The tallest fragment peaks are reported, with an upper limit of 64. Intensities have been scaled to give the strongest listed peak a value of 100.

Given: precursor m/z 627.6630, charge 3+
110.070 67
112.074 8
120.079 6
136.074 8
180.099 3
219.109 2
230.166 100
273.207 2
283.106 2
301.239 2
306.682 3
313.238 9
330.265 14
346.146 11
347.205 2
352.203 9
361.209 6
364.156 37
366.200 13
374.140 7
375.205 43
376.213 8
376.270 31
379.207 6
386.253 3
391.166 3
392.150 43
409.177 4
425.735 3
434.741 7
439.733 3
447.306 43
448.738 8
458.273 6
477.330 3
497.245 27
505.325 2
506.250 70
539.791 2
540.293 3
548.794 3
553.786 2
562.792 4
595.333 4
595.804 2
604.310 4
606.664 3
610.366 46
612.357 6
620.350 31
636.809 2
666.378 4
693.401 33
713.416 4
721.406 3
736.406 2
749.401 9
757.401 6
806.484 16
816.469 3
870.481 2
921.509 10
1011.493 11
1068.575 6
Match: (+229.16)-GVNSFQVYM(+15.99)AYK(+229.16) - 0.85 / (+229.16)-GVNSFQVYM(+15.99)YAK(+229.16) - 0.05
Backbone bonds with an ion: 4 of 11
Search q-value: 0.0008
Protein match: Dihydropyrimidinase-related protein 1 (Crmp1, P97427)
Taxon: Mus musculus
Measured neutral mass: 1879.967 Da
Peak identities, assuming the first:
120.079	F immonium
136.074	Y immonium
230.166	cleaved tag
347.205	y4-64^2+
376.270	y1
379.207	y4^2+
386.253	b2
610.366	y3
693.401	y4-64
757.401	y4

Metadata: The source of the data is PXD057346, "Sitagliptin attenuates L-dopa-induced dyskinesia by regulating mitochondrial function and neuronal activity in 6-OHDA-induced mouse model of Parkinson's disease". Sample origin: Mus musculus. Recorded for this sample: run type: fraction series; material: striatum; mixed conditions: vehicle + L-dopa and sitagliptin + L-dopa; fraction: fraction 09. Enzyme used for proteolysis: trypsin. Acquisition: HCD on Orbitrap Exploris 240.